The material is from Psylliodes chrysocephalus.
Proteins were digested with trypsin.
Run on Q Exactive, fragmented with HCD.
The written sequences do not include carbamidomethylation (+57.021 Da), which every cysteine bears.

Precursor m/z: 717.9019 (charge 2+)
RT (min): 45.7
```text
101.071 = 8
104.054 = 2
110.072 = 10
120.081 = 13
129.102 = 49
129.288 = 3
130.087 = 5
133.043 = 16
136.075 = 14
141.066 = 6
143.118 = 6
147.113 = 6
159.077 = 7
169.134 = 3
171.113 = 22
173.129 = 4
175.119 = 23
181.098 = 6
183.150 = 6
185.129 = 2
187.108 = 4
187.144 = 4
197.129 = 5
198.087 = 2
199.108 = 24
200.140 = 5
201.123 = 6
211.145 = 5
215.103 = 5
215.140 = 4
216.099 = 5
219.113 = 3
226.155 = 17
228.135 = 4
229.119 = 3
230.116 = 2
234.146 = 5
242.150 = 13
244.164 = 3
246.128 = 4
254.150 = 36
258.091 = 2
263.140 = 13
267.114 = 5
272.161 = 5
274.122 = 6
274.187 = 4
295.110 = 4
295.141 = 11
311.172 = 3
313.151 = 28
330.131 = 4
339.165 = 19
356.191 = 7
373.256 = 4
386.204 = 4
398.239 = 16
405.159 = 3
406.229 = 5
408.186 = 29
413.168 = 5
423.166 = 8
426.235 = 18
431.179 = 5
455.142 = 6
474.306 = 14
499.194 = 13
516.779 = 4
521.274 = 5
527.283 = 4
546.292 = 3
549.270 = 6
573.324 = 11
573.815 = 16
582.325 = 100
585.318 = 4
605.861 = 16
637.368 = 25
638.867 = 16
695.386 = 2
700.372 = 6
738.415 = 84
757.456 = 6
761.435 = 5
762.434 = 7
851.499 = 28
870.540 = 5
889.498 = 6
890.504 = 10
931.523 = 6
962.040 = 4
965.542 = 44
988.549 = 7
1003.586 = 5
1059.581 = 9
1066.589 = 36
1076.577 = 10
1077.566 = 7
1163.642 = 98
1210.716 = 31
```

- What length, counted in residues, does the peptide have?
  It has 13 residues.

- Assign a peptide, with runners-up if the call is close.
  GTLPTNITYTVVR
Match confidence: 0.99
Competing matches: none

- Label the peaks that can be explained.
  imm. Y	136.075
b2-H2O	141.066
b2	159.077
internal-PT-CO	171.113
internal-TV-CO	173.129
y1	175.119
internal-PT-H2O	181.098
internal-LP-CO	183.150
internal-TL-CO	187.144
internal-TL-H2O	197.129
internal-TN-H2O	198.087
internal-PT	199.108
internal-NI-CO	200.140
internal-TV	201.123
internal-LP	211.145
internal-TL	215.140
internal-TN	216.099
internal-NI	228.135
a3	244.164
b3-H2O	254.150
b3	272.161
y2	274.187
internal-PTN-H2O	295.141
internal-PTN	313.151
y3	373.256
internal-LPTN	426.235
y4	474.306
internal-PTNIT	527.283
y10-H2O 2+	573.324
y10-NH3 2+	573.815
y10 2+	582.325
y5	637.368
y11 2+	638.867
y6	738.415
y7	851.499
y8	965.542
y9	1066.589
y10	1163.642

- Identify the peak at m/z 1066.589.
  The annotation at m/z 1066.589 is y9, which stands for the last 9 residues (TNITYTVVR), charge 1+.